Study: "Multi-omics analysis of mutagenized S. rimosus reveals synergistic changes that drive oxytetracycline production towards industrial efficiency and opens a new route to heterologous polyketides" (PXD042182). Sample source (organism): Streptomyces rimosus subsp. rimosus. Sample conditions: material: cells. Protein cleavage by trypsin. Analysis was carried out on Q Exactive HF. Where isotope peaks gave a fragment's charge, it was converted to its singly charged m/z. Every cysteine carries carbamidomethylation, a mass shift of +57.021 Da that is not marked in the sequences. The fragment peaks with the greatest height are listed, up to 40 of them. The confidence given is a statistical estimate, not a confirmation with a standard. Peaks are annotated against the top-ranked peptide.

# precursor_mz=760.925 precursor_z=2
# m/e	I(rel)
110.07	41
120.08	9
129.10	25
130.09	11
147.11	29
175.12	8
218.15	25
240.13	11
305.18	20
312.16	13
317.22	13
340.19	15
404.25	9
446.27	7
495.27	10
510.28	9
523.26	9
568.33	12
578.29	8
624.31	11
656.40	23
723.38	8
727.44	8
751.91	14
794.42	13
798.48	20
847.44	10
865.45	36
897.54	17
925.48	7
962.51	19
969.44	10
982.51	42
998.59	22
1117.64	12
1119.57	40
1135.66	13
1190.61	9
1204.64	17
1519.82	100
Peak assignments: y(1) at 147.11; y(2) at 218.15; y(3) at 317.22; y(4) at 446.27; y(6) at 656.40; y(7) at 727.44; y(8) at 798.48; y(9) at 897.54; y(10) at 998.59; y(11) at 1135.66; y(11)^2 at 568.33; b(5) at 523.26; b(6) at 624.31; b(7) at 723.38; b(8) at 794.42; b(9) at 865.45; b(10) at 962.51; b(12) at 1204.64; y(1)-H2O at 129.10; y(1)-NH3 at 130.09; y(11)-H2O at 1117.64; b(3)-H2O at 240.13; b(9)-H2O at 847.44; a(5) at 495.27; PIE internal at 340.19; H immonium at 110.07
Best match: GSLQHTVAAPIEVAK 0.99
Chemical formula: C67H113N19O21
Calculated mass: 1519.8358 Da
Matched intensity: 59%
Backbone bonds with an ion: 11 of 14
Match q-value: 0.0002
Protein match: Large ribosomal subunit protein uL6 (rplF, A0ABY3Z5S3)
Protein positions: 31-45
Neutral mass: 1519.835 Da
Order not shown by the fragments: G1-Q4